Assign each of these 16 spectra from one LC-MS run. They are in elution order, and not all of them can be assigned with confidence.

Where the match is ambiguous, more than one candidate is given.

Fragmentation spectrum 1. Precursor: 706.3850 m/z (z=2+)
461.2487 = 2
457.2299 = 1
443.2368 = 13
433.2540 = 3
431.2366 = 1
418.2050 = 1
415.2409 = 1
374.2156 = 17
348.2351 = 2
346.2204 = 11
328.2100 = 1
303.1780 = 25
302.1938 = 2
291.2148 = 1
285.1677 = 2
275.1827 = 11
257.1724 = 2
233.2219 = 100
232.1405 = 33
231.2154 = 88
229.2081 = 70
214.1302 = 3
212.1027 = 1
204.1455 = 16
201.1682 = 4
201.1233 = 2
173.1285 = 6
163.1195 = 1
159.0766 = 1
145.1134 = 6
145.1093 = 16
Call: unidentified
Measured neutral mass: 1410.755 Da

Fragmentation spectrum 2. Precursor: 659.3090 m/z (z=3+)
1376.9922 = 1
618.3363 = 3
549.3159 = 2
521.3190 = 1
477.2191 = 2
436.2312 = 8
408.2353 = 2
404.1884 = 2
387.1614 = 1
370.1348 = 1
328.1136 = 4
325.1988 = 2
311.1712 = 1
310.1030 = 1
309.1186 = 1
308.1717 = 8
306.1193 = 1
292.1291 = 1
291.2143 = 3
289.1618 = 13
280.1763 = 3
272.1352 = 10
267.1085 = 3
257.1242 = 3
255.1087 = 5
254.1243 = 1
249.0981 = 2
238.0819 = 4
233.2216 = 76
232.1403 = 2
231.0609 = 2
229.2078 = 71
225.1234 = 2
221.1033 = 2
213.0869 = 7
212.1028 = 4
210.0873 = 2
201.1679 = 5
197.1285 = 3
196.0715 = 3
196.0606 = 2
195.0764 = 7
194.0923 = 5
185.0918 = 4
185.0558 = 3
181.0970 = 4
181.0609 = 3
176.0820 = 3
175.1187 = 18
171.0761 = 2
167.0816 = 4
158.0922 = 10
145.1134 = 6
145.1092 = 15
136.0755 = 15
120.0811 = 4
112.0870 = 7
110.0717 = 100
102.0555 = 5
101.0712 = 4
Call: [iTRAQ4plex]-YQLSIHETEDPN[Deamidated]DNR
ID confidence: 35%
Measured neutral mass: 1974.905 Da
Interpreted peaks:
imm(Q) 101.0712
imm(E) 102.0555
imm(H) 110.0717
imm(R-NH3) 112.0870
imm(Y) 136.0755
cleaved tag 145.1092
y1-NH3 158.0922
y1 175.1187
internal-DP-CO 185.0918
internal-DP 213.0869
internal-N[Deamidated]D 231.0609
internal-HE-H2O 249.0981
internal-HE 267.1085
y2-NH3 272.1352
a1 280.1763
y2 289.1618
b1 308.1717
internal-DPN[Deamidated] 328.1136
y3-NH3 387.1614
y3 404.1884
a2 408.2353
b2 436.2312
a3 521.3190
b3 549.3159
b4-H2O 618.3363

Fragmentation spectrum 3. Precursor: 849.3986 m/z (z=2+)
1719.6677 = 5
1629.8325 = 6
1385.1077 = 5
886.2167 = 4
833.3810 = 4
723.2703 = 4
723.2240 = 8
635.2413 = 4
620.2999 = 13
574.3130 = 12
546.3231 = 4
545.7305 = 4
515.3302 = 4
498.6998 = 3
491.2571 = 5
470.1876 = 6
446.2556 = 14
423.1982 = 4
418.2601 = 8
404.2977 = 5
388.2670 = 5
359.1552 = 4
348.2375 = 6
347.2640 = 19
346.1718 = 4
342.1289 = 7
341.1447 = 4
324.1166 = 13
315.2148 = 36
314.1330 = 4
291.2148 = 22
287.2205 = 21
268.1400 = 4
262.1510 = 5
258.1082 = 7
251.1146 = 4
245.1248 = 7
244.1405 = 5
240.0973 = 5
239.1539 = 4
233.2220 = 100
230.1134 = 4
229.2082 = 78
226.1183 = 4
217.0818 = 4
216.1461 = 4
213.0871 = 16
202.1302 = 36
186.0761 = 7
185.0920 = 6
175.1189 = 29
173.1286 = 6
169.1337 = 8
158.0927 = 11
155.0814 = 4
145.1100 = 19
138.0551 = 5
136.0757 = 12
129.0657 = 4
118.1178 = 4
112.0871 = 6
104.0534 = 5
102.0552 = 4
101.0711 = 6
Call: [iTRAQ4plex]-GLMQEYPDEQTSR
ID confidence: 99%
Monoisotopic mass: 1696.7848 Da
Bonds covered: 8 of 12
Taxon: Mus musculus
Measured neutral mass: 1696.783 Da
Peptide ends: one end was not made by the enzyme
Order taken from the database: E5-D8, Q10-T11
Interpreted peaks:
imm(Q) 101.0711
imm(E) 102.0552
imm(M) 104.0534
imm(R-NH3) 112.0871
imm(Y) 136.0757
cleaved tag 145.1100
y1-NH3 158.0927
y1 175.1189
b1 202.1302
y2-H2O 244.1405
y2-NH3 245.1248
y2 262.1510
a2 287.2205
b2 315.2148
internal-PDE-H2O 324.1166
internal-EQT-H2O 341.1447
internal-PDE 342.1289
y3-NH3 346.1718
internal-EQT 359.1552
a3 418.2601
b3 446.2556
internal-PDEQ 470.1876
y4 491.2571
a4 546.3231
b4 574.3130
y5 620.2999

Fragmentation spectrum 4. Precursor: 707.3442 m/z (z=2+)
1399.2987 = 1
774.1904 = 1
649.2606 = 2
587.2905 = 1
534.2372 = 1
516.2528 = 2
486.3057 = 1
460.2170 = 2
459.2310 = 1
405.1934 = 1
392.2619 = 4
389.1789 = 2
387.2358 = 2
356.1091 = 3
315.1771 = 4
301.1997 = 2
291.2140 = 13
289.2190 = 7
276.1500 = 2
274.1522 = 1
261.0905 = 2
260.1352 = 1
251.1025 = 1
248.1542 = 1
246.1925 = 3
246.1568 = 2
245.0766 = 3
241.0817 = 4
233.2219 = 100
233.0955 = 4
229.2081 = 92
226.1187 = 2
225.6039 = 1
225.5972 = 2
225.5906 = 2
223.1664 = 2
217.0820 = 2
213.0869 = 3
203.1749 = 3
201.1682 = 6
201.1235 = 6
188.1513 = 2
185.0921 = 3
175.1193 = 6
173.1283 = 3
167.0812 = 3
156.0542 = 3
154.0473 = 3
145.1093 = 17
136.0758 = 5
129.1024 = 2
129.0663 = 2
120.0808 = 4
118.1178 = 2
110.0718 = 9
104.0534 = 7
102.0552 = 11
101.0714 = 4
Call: [iTRAQ4plex]-MQ[Deamidated]EDIEMTK[iTRAQ4plex]
ID confidence: 70%
Measured neutral mass: 1412.674 Da
Interpreted peaks:
imm(E) 102.0552
imm(M) 104.0534
cleaved tag 145.1093
a1 248.1542
b1 276.1500
y1 291.2140
y2 392.2619
b2 405.1934
b3 534.2372
b4 649.2606

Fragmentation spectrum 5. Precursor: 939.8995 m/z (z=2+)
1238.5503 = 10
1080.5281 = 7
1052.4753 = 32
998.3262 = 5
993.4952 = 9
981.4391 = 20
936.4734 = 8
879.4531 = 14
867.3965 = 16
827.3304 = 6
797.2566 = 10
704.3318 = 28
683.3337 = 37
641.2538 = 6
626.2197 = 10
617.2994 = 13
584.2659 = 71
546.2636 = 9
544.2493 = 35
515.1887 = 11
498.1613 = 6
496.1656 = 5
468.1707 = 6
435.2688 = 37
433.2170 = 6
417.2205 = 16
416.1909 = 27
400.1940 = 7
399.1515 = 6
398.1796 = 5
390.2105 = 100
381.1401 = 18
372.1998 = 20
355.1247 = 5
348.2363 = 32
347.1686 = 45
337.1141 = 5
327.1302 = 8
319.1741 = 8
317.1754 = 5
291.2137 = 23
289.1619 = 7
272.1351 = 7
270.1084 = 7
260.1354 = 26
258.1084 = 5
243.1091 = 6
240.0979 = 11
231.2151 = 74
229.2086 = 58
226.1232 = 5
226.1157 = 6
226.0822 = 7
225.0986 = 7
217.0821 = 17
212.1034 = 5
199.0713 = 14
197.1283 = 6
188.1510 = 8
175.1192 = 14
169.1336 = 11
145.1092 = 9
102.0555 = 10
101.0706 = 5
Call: [iTRAQ4plex]-DSC[Methylthio]Q[Deamidated]GDSGGPVVC[Methylthio]SGK[iTRAQ4plex] via the M+2 peak
ID confidence: 90%
Monoisotopic mass: 1875.7715 Da
Bonds covered: 12 of 15
Taxon: Bos taurus
Measured neutral mass: 1877.784 Da (M+2 peak)
Order taken from the database: Q4-D6, P10-V11
Interpreted peaks:
cleaved tag 145.1092
internal-GGP 212.1034
b1 260.1354
y1 291.2137
a2 319.1741
b2 347.1686
y2 348.2363
y3 435.2688
a3 468.1707
b3 496.1656
y4 584.2659
y5 683.3337
b6 797.2566
y7 879.4531
y8 936.4734
y9 993.4952
b9 998.3262
y10 1080.5281

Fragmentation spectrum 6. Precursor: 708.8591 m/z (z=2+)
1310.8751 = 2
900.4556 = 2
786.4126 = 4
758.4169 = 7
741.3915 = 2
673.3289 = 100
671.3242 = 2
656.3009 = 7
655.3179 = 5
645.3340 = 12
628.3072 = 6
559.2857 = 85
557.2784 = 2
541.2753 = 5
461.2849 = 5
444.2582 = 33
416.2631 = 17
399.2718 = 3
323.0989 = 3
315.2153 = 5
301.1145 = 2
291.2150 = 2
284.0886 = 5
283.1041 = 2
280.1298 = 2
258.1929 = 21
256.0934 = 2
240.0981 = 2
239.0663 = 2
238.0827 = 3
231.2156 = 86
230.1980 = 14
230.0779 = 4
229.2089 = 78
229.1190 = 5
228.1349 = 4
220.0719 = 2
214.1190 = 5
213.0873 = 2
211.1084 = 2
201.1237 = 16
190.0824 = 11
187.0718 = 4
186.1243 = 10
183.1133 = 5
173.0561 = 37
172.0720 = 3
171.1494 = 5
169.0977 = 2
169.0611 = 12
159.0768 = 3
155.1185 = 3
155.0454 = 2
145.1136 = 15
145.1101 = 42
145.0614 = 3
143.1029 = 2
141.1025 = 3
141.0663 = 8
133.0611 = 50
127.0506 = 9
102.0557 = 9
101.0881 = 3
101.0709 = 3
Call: [iTRAQ4plex]-LGEDNINVVEGN
ID confidence: 99%
Monoisotopic mass: 1415.7014 Da
Bonds covered: 9 of 11
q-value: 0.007
Taxon: Bos taurus
Measured neutral mass: 1415.704 Da
Peptide ends: one end was not made by the enzyme
Order taken from the database: V8-E10
Interpreted peaks:
imm(E) 102.0557
y1 133.0611
cleaved tag 145.1101
internal-GE-CO 159.0768
internal-GE-H2O 169.0611
y2-H2O 172.0720
y2-NH3 173.0561
internal-NV-CO 186.1243
internal-GE 187.0718
y2 190.0824
internal-VE-CO 201.1237
internal-VE-H2O 211.1084
internal-NV 214.1190
internal-NI 228.1349
internal-VE 229.1190
internal-DN 230.0779
a1 230.1980
b1 258.1929
y3-H2O 301.1145
b2 315.2153
a3 416.2631
b3 444.2582
b4-H2O 541.2753
b4 559.2857
a5 645.3340
b5-H2O 655.3179
b5-NH3 656.3009
b5 673.3289
a6 758.4169
b6 786.4126
b7 900.4556

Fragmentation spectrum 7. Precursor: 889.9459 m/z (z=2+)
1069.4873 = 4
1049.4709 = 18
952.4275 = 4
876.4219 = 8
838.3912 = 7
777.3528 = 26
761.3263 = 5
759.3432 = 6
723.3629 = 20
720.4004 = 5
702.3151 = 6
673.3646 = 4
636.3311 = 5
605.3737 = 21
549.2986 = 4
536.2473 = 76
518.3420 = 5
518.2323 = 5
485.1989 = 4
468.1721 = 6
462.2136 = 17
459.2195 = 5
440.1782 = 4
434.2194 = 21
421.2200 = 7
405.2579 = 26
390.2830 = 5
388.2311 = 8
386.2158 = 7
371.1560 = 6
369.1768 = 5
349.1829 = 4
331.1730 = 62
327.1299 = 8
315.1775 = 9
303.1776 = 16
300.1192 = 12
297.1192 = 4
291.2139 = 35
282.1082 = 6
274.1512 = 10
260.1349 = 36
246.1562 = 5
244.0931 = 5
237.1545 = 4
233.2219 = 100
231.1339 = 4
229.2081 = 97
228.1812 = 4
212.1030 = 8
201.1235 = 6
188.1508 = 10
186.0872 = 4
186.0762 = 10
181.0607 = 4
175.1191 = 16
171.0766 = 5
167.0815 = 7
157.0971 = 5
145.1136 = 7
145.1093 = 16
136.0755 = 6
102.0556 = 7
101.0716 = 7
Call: [iTRAQ4plex]-DAMPSDANLN[Deamidated]SINK[iTRAQ4plex]
ID confidence: 98%
Monoisotopic mass: 1777.8760 Da
Bonds covered: 9 of 13
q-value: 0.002
Taxon: Mus musculus
Measured neutral mass: 1777.877 Da
Order taken from the database: P4-D6, A7-L9
Interpreted peaks:
cleaved tag 145.1093
b1 260.1349
internal-PSD-H2O 282.1082
y1 291.2139
internal-PSD 300.1192
a2 303.1776
b2 331.1730
internal-PSDA 371.1560
y2-NH3 388.2311
y2 405.2579
a3 434.2194
b3 462.2136
internal-PSDAN 485.1989
y3 518.3420
y4 605.3737
y5 720.4004
b6 761.3263

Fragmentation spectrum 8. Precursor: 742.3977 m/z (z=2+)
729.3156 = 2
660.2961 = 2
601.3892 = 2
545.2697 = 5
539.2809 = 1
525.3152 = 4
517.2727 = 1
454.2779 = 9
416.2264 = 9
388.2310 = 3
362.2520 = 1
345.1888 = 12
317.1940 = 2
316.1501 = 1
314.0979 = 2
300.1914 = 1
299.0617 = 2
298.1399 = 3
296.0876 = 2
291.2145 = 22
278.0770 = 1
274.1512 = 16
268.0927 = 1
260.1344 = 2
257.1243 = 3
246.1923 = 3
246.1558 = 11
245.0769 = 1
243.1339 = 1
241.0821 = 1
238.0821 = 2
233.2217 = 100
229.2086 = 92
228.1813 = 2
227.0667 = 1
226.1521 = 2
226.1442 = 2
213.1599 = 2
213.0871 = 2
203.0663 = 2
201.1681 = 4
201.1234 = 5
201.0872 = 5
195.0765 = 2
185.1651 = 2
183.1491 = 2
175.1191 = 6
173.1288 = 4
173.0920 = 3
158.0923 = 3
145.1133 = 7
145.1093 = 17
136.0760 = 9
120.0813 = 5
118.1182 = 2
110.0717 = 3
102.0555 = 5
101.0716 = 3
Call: [iTRAQ4plex]-EAAEN[Deamidated]SLVAYK[iTRAQ4plex]
ID confidence: 98%
Monoisotopic mass: 1482.7810 Da
Bonds covered: 8 of 10
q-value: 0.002
Taxon: Mus musculus
Measured neutral mass: 1482.781 Da
Order taken from the database: S6-V8
Interpreted peaks:
imm(E) 102.0555
imm(Y) 136.0760
cleaved tag 145.1093
a1 246.1558
b1 274.1512
y1 291.2145
internal-N[Deamidated]SL-H2O 298.1399
internal-SLV 300.1914
internal-N[Deamidated]SL 316.1501
a2 317.1940
b2 345.1888
a3 388.2310
b3 416.2264
y2 454.2779
a4 517.2727
y3 525.3152
b4 545.2697
b5 660.2961
b6-H2O 729.3156

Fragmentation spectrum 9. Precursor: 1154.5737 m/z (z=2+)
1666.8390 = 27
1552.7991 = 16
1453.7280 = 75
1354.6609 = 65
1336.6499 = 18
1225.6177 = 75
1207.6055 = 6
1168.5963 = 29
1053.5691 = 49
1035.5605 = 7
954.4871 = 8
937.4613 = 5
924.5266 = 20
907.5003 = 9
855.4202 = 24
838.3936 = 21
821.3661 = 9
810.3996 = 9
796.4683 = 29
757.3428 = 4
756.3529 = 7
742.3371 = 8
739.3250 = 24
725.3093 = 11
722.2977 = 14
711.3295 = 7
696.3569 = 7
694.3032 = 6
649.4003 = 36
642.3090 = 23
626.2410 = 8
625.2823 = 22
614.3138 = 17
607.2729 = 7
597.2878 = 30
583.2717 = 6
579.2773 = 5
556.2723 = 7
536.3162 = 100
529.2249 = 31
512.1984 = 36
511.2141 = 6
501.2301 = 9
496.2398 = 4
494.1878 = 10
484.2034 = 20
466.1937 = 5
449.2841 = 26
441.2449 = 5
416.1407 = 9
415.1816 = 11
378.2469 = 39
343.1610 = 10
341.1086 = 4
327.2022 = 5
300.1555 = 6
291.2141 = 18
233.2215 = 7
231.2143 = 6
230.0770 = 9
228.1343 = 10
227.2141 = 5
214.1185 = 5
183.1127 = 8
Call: no confident match
Measured neutral mass: 2307.133 Da

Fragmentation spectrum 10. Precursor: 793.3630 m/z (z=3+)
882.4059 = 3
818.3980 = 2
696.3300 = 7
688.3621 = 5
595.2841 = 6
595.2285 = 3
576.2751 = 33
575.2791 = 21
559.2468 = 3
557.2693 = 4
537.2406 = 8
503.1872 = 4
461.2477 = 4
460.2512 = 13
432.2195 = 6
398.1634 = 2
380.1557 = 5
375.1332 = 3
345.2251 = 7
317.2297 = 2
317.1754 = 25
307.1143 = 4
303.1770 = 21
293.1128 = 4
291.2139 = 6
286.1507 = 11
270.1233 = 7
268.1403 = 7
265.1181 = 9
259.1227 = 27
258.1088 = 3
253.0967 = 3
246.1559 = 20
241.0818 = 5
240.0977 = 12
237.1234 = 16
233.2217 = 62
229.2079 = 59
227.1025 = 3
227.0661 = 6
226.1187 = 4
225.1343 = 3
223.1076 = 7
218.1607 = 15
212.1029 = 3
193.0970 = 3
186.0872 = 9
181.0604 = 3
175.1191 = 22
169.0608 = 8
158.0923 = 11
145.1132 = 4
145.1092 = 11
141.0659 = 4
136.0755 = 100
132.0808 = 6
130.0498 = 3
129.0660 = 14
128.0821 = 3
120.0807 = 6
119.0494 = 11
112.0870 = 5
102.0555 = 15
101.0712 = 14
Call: [iTRAQ4plex]-TVN[Deamidated]DLEDSYGQQWTYEQR via the M+1 peak
ID confidence: 85%
Monoisotopic mass: 2376.0628 Da
Bonds covered: 11 of 17
Taxon: Mus musculus
Measured neutral mass: 2377.067 Da (M+1 peak)
Order taken from the database: E6-Q12
Interpreted peaks:
imm(Q) 101.0712
imm(E) 102.0555
imm(R-NH3) 112.0870
imm(Y) 136.0755
cleaved tag 145.1092
y1-NH3 158.0923
y1 175.1191
a1 218.1607
b1 246.1559
y2-NH3 286.1507
y2 303.1770
a2 317.2297
b2 345.2251
y3 432.2195
b3 460.2512
b4-H2O 557.2693
b4 575.2791
y4 595.2841
b5 688.3621
y5 696.3300
y6 882.4059

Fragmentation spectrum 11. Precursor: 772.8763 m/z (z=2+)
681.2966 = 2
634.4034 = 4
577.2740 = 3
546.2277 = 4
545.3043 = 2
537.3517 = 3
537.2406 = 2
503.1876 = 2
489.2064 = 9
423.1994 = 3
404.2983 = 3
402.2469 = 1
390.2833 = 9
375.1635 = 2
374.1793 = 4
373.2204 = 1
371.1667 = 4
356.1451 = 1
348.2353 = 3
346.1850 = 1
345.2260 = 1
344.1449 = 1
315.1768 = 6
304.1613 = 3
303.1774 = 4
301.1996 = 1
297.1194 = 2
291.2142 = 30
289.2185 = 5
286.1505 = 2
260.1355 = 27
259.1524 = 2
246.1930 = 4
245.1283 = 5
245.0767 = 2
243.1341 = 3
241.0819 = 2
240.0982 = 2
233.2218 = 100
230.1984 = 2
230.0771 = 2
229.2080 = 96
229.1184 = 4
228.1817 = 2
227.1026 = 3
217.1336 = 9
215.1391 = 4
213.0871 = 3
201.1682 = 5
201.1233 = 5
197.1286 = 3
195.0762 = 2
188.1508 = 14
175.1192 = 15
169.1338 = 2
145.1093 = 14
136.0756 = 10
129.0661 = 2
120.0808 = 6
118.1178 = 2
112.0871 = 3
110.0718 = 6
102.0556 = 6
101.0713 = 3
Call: [iTRAQ4plex]-DNN[Deamidated]GYSDPFVK[iTRAQ4plex]
ID confidence: 90%
Next best: [iTRAQ4plex]-DN[Deamidated]NGYSDPFVK[iTRAQ4plex] (5%)
Same sequence; the site is what is uncertain.
Monoisotopic mass: 1543.7398 Da
Bonds covered: 8 of 10
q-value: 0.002
Taxon: Mus musculus
Measured neutral mass: 1543.738 Da
Order taken from the database: Y5-D7
Interpreted peaks for the first candidate:
imm(F) 120.0808
imm(Y) 136.0756
cleaved tag 145.1093
b1 260.1355
y1 291.2142
a2 346.1850
b2 374.1793
y2 390.2833
b3 489.2064
y3 537.3517
b4 546.2277
y4 634.4034

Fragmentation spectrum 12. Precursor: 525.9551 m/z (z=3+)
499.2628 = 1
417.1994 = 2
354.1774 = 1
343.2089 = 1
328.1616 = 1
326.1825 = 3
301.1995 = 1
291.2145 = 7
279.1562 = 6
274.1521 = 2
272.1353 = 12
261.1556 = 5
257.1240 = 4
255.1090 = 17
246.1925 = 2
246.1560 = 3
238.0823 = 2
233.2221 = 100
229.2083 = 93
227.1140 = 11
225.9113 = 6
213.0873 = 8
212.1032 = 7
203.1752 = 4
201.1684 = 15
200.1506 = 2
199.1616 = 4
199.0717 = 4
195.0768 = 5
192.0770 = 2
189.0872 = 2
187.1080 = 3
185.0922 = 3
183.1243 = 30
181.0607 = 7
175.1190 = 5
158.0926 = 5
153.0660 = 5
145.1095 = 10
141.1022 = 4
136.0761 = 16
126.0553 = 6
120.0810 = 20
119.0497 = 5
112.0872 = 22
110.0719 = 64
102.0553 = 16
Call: RDVAGDASESALLK[iTRAQ4plex]
ID confidence: 30%
Measured neutral mass: 1574.843 Da
Interpreted peaks:
imm(E) 102.0553
imm(R-NH3) 112.0872
cleaved tag 145.1095
b2-NH3 255.1090
b2 272.1353
y1 291.2145
a3 343.2089
b3-NH3 354.1774
b5 499.2628

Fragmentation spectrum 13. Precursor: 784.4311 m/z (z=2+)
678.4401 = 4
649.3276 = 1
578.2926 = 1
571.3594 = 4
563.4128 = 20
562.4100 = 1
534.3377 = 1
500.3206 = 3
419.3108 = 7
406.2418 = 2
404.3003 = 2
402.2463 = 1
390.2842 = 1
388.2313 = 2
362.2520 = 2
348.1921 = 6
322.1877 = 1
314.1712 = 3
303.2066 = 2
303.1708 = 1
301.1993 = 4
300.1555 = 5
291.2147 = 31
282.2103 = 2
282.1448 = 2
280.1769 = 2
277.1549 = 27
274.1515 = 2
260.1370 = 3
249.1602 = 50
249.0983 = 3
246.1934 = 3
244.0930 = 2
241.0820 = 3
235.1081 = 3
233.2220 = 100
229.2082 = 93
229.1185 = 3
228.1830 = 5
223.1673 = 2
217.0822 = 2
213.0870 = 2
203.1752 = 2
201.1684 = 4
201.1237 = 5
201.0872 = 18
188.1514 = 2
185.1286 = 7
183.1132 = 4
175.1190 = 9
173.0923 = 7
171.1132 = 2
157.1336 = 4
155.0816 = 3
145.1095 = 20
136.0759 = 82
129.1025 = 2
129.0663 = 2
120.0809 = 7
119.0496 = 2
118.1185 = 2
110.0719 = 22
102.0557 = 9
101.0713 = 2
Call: YLAEVAAGDDK[iTRAQ4plex]K[iTRAQ4plex]
ID confidence: 30%
Measured neutral mass: 1566.848 Da
Interpreted peaks:
imm(E) 102.0557
imm(Y) 136.0759
cleaved tag 145.1095
internal-AGD 244.0930
a2 249.1602
b2 277.1549
internal-AEV-H2O 282.1448
y1 291.2147
internal-AEV 300.1555
internal-LAE 314.1712
b3 348.1921
y2 563.4128
y3 678.4401

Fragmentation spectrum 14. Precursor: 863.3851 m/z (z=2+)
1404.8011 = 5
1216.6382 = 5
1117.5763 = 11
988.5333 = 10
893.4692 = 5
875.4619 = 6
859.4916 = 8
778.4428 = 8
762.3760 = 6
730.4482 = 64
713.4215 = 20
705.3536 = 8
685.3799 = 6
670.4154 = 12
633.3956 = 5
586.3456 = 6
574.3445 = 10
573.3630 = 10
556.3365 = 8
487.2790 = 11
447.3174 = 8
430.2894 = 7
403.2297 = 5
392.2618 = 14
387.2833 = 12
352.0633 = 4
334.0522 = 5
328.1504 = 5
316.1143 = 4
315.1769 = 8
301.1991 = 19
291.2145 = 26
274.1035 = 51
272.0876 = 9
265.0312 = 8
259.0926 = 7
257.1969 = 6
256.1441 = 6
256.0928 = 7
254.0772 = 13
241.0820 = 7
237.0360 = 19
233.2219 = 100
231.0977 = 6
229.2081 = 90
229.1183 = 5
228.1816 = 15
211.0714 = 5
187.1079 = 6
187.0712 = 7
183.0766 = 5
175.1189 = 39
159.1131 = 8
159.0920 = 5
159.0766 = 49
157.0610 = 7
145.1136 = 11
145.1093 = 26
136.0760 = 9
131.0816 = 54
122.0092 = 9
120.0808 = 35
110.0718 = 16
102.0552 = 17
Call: SADC[Methylthio]SVEEEPWK[iTRAQ4plex]R
ID confidence: 99%
Monoisotopic mass: 1724.7620 Da
Bonds covered: 10 of 12
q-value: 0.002
Taxon: Mus musculus
Measured neutral mass: 1724.756 Da
Order taken from the database: S1-A2, C4-S5
Interpreted peaks:
imm(E) 102.0552
a2 131.0816
cleaved tag 145.1093
b2 159.0766
imm(W) 159.0920
y1 175.1189
b3-H2O 256.0928
b3 274.1035
internal-DC[Methylthio]S-H2O 334.0522
internal-DC[Methylthio]S 352.0633
y2-NH3 430.2894
y2 447.3174
internal-PWK[iTRAQ4plex] 556.3365
y3 633.3956
internal-EPWK[iTRAQ4plex] 685.3799
y4-NH3 713.4215
y4 730.4482
y5 859.4916
y6 988.5333
y7 1117.5763
y8 1216.6382

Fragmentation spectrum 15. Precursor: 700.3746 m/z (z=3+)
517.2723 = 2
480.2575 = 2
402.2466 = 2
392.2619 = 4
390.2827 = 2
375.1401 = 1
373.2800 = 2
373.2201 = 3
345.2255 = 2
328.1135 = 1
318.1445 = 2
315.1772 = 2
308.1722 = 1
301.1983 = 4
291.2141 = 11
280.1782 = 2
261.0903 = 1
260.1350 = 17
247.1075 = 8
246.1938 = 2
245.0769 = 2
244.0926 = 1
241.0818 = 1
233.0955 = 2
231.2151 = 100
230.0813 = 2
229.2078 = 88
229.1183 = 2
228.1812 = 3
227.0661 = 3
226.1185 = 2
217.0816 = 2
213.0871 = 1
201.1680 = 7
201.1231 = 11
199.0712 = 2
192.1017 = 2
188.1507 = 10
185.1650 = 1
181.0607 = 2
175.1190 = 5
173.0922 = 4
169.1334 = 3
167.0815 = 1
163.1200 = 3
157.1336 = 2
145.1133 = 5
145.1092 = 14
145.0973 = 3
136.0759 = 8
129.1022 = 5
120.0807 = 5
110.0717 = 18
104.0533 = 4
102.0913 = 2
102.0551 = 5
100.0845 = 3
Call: unidentified
Measured neutral mass: 2098.102 Da

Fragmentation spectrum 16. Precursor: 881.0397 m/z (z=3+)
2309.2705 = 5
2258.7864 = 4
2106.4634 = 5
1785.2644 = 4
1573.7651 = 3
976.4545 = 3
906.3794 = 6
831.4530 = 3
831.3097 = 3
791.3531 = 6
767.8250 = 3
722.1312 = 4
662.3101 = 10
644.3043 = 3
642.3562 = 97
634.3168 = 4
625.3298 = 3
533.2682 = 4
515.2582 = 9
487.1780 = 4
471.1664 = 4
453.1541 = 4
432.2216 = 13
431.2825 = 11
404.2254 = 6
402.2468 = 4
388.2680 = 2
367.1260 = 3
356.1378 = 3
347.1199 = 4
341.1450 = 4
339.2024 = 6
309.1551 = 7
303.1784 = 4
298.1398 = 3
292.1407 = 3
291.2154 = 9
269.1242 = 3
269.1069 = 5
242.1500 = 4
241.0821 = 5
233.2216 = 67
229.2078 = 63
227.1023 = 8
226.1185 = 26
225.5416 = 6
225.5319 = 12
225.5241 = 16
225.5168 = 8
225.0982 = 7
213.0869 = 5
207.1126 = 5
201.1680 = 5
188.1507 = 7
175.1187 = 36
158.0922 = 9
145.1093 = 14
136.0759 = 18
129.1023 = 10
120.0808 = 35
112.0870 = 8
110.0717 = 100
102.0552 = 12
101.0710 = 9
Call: [iTRAQ4plex]-ASETEENGSDSFMHSMDPQLER
ID confidence: 85%
Monoisotopic mass: 2640.1190 Da
Bonds covered: 7 of 21
Taxon: Mus musculus
Measured neutral mass: 2640.097 Da
Order taken from the database: A1-S2, N7-D17, P18-E21
Interpreted peaks:
imm(Q) 101.0710
imm(E) 102.0552
imm(H) 110.0717
imm(R-NH3) 112.0870
imm(F) 120.0808
cleaved tag 145.1093
y1-NH3 158.0922
y1 175.1187
a1 188.1507
internal-DP 213.0869
internal-HS 225.0982
internal-PQ 226.1185
internal-QL 242.1500
internal-MH 269.1069
b2 303.1784
internal-PQL 339.2024
internal-DPQ 341.1450
internal-GSDS 347.1199
internal-MHS 356.1378
a3 404.2254
b3 432.2216
internal-HSMD 471.1664
internal-MHSM 487.1780
b4-H2O 515.2582
b4 533.2682
y5-NH3 625.3298
a5 634.3168
y5 642.3562
b5-H2O 644.3043
b5 662.3101
b6 791.3531

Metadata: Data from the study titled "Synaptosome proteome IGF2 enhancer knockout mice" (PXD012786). The sample was obtained from Mus musculus. Striatal synaptosomes isolated by sucrose gradient, run briefly into SDS-PAGE, in-gel trypsin digestion, iTRAQ 4-plex labelling, high-pH reverse-phase fractionation (8 fractions), nano-LC-MS/MS on Q Exactive HF-X, data-dependent acquisition. Sample details: strain: 129S1 background; material: striatal synaptosomes; itraq channels: wild type and Igf2 enhancer knockout striatum pools. The protease here was trypsin.